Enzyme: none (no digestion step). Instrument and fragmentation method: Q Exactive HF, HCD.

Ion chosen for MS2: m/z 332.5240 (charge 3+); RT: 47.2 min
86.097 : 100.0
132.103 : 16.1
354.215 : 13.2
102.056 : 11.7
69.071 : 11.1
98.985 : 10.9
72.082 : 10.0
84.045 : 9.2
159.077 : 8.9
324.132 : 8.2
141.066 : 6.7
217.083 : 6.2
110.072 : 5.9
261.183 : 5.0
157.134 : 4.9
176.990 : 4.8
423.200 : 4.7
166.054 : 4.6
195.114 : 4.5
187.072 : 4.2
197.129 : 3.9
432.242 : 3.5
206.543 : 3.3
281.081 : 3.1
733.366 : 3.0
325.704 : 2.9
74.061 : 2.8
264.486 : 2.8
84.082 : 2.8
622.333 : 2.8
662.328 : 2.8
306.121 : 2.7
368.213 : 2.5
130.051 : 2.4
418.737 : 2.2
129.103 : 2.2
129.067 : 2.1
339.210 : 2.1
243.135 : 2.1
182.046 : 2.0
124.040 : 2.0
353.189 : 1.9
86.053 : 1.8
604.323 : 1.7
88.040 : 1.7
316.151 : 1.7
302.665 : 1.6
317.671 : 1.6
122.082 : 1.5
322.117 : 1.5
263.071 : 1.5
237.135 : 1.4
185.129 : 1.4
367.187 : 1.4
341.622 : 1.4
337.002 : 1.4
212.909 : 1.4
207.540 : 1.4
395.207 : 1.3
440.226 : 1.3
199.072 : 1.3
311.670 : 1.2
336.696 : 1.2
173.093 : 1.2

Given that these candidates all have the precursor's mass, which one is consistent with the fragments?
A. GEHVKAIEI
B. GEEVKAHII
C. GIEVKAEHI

GEHVKAIEI, candidate A.

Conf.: near certain
Fragment annotation: imm(L/I) (86.10), y1 (132.10), imm(E) (102.06), imm(V) (72.08), imm(E-H2O) (84.05), a2 (159.08), b3 (324.13), imm(H) (110.07), internal AI-CO (157.13), b4 (423.20), b2 (187.07), imm(K-NH3) (84.08), b6 (622.33), b3-H2O (306.12), b7++ (368.21), y2-H2O (243.14), b6-H2O (604.32), b6-H2O++ (302.67), internal HV (237.14), internal AI (185.13), a4 (395.21), b6++ (311.67)